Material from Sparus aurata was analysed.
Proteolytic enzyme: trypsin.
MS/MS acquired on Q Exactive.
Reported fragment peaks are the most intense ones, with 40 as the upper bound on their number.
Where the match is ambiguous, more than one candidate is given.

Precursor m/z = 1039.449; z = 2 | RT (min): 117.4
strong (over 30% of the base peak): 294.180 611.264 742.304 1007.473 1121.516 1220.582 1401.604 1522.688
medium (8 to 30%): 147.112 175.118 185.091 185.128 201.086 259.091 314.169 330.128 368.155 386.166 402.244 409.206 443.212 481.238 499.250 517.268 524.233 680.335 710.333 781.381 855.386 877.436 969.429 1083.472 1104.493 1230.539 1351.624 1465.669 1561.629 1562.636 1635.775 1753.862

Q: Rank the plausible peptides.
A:
1) GTTSGLC[+57.0215]GNFNNIMSDDFK: 99%

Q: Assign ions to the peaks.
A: 147.112 y1, 294.180 y2, 386.166 b5-H2O, 409.206 y3, 499.250 b6-H2O, 524.233 y4, 611.264 y5, 742.304 y6, 855.386 y7, 969.429 y8, 1083.472 y9, 1230.539 y10, 1401.604 y12, 1561.629 y13, 1562.636 y13 isotope